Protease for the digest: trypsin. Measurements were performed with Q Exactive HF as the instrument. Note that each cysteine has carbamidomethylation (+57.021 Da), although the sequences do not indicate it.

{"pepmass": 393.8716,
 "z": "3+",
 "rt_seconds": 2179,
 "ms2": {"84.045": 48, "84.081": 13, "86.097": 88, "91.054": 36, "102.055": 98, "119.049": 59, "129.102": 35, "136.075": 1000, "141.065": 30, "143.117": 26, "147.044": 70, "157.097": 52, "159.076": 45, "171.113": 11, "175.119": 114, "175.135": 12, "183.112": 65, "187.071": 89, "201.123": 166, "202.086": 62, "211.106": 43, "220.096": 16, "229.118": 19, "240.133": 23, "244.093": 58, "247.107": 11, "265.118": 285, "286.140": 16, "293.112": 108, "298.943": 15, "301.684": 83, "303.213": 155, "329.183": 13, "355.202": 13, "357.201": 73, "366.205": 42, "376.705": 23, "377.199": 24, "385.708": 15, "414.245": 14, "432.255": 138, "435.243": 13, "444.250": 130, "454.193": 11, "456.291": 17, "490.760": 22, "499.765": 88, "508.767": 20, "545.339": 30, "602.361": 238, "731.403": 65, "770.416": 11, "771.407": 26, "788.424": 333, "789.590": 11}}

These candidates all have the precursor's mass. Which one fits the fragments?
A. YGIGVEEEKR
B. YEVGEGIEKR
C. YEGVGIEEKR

Candidate B: YEVGEGIEKR.

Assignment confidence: firm
Marked peaks:
m/z 84.05: Imm-E-H2O
m/z 84.08: Imm-K-NH3
m/z 86.10: Imm-L/I
m/z 102.06: Imm-E
m/z 129.10: internal-VG-CO
m/z 136.08: Imm-Y
m/z 143.12: internal-GI-CO
m/z 157.10: internal-VG
m/z 159.08: internal-GE-CO
m/z 171.11: internal-GI
m/z 175.12: y1
m/z 187.07: internal-GE
m/z 201.12: internal-EV-CO
m/z 211.11: internal-EV-H2O
m/z 229.12: internal-EV
m/z 244.09: internal-GEG
m/z 265.12: a2
m/z 286.14: internal-EVG
m/z 293.11: b2
m/z 301.68: y5++
m/z 303.21: y2
m/z 357.20: y6-H2O++
m/z 366.21: y6++
m/z 385.71: y7-H2O++
m/z 414.25: y3-H2O
m/z 432.26: y3
m/z 435.24: y8-H2O++
m/z 444.25: y8++
m/z 499.77: y9-H2O++
m/z 508.77: y9++
m/z 545.34: y4
m/z 602.36: y5
m/z 731.40: y6
m/z 770.42: y7-H2O
m/z 788.42: y7